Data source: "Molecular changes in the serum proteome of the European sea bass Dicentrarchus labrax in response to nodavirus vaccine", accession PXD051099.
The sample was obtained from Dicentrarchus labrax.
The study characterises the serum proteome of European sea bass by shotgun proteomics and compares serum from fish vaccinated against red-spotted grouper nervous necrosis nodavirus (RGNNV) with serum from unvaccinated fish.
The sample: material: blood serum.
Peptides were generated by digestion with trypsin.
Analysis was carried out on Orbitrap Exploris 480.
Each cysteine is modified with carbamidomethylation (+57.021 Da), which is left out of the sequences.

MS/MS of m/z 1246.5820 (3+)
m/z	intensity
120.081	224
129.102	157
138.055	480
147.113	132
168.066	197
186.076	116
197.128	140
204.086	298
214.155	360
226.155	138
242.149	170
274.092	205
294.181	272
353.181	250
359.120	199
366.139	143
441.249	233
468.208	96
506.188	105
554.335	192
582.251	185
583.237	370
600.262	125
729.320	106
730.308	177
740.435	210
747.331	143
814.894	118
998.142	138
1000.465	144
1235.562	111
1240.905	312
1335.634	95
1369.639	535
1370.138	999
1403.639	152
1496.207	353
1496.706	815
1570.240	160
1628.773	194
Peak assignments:
imm F: 120.081
y1-H2O: 129.102
y1: 147.113
internal-VP: 197.128
a2: 214.155
internal-PK: 226.155
b2: 242.149
y2: 294.181
b3-NH3: 353.181
internal-QDD: 359.120
y3: 441.249
b4-NH3: 468.208
internal-QDDF: 506.188
y4: 554.335
b5-H2O: 582.251
b5-NH3: 583.237
b5: 600.262
b6-H2O: 729.320
b6-NH3: 730.308
y6: 740.435
b6: 747.331
y14(2+): 814.894
b9: 1000.465
prec-NH3(3+): 1240.905
b12: 1335.634
y24(2+): 1369.639
y24(2+) isotope: 1370.138
y12: 1403.639
y27(2+): 1496.207
y27(2+) isotope: 1496.706
y14: 1628.773
Putative IDs: {"QIQDDFPGVPTHLDSAVECPKGECMADSVLFFK": "strong, 90%"}
Modified residues: only the fixed ones | Formula: C164H249N41O53S3 | Precursor error: +0.8 ppm | Intensity explained: 81% | Precursor neutral mass: 3736.724 Da | Order not shown by the fragments: Q1-I2, Q3-D5, P7-V9, P10-H12, L13-C19, P20-K21, G22-D27, S28-V29